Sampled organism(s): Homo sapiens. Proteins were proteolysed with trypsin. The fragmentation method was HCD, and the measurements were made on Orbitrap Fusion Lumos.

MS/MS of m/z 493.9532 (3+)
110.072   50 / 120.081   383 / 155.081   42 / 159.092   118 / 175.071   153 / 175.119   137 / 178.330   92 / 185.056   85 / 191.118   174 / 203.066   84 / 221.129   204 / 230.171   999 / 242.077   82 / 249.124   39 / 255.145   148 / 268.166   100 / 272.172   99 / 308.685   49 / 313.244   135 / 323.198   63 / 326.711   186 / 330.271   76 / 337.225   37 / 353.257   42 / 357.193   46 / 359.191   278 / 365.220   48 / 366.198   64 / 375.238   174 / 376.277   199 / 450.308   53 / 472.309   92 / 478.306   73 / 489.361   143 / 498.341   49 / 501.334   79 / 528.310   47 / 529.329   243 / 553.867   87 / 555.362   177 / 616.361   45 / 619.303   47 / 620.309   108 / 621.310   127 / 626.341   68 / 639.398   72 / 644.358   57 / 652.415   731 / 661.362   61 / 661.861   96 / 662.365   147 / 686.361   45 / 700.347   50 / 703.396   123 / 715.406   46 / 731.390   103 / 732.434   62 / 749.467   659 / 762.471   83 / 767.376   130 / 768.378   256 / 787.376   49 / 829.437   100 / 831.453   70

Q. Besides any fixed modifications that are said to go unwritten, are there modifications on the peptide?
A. Modified: yes (a TMT 6/10/11-plex tag on K5).

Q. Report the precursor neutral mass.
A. 1478.838 Da, from (m/z − 1.00728) × 3.

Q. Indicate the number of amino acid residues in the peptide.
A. 12 residues.

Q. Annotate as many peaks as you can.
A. [(175.07, "a2"), (175.12, "y1"), (185.06, "b2-H2O"), (203.07, "b2"), (230.17, "whole tag"), (242.08, "b3-H2O"), (255.15, "y2-NH3"), (268.17, "internal PGL"), (272.17, "y2"), (326.71, "y6^2"), (357.19, "b5-H2O^2"), (365.22, "internal PPGL"), (366.20, "b5^2"), (375.24, "y7^2"), (478.31, "internal PPGLL"), (498.34, "y4"), (529.33, "internal GNK[+229.1629]"), (553.87, "y8^2"), (555.36, "y5"), (616.36, "internal SGNK[+229.1629]"), (639.40, "y10^2"), (652.42, "y6"), (703.40, "a5"), (731.39, "b5"), (732.43, "y7-NH3"), (749.47, "y7")]

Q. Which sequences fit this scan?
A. DSGNK[+229.1629]PPGLLPR (confident, 99%)

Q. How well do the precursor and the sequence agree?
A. The m/z calculates to 493.9542, so the error is -2.1 ppm.

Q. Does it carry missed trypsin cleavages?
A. None were missed.

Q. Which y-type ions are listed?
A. y1, y2, y4, y5, y6, y7, y8 and y10.